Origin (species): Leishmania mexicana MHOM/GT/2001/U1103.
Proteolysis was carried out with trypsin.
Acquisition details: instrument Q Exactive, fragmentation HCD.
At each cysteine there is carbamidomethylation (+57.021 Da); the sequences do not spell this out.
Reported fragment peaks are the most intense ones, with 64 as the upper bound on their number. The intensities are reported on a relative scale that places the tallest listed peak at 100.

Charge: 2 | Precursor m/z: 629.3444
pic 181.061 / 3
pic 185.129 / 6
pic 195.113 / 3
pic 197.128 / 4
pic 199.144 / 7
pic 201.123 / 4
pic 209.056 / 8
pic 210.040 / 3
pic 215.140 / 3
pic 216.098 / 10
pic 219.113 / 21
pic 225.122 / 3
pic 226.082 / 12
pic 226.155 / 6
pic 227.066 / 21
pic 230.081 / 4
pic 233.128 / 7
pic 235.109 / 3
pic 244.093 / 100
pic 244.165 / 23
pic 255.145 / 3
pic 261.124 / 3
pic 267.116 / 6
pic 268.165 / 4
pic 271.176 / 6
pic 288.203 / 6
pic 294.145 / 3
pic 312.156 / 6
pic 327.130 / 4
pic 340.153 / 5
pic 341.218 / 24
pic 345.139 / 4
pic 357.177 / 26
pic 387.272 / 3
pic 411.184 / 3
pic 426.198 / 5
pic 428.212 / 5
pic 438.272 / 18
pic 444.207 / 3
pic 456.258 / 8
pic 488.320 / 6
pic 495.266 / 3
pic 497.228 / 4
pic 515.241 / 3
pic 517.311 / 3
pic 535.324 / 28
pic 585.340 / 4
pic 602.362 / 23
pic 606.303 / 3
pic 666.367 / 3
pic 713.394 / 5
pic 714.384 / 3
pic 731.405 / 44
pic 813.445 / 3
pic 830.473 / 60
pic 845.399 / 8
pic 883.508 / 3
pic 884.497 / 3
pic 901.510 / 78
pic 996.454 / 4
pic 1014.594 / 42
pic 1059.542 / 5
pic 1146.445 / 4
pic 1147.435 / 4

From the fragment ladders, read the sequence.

The precursor sits at m/z 629.3444 with charge 2+, so the neutral mass is 1256.674 Da.

From the C-terminus, the y series, with water plus one proton (19.018) as its origin:
y2 288.203: +269.185 = a gap (could be L/I + R, in either order)
y3 387.272: +99.069 = V
y4 488.320: +101.048 = T
y5 602.362: +114.042 = N
y6 731.405: +129.043 = E
y7 830.473: +99.068 = V
y8 901.510: +71.037 = A
y9 1014.594: +113.084 = L/I
Interval from the last y ion to the full peptide (MH+): 243.09 = a gap (could be D + Q, or E + N, or G + W, in either order)

The b ions, taken from the N-terminus, build up from a proton (1.007):
b2 244.093: +243.086 = a gap (could be D + Q, or E + N, or G + W, in either order)
b3 357.177: +113.084 = L/I
b4 428.212: +71.035 = A

From these steps alone: [243.086]LAVENTV[269.185]. L stands for leucine or isoleucine, which have the same mass.

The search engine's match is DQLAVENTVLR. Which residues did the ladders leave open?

Gap 243.086 -> DQ (243.086)
Gap 269.185 -> LR (269.185)
Peptide mass: 1256.672 Da (calculated).

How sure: confident
What each peak is: 288.203: y(2), 387.272: y(3), 488.320: y(4), 602.362: y(5), 731.405: y(6), 830.473: y(7), 901.510: y(8), 1014.594: y(9), 244.093: b(2), 357.177: b(3), 428.212: b(4), 271.176: y(2)-NH3, 585.340: y(5)-NH3, 713.394: y(6)-H2O, 714.384: y(6)-NH3, 813.445: y(7)-NH3, 226.082: b(2)-H2O, 227.066: b(2)-NH3, 340.153: b(3)-NH3, 411.184: b(4)-NH3, 216.098: a(2), 185.129: int LA, 201.123: int TV, 327.130: int ENT-H2O, 345.139: int ENT, 444.207: int VENT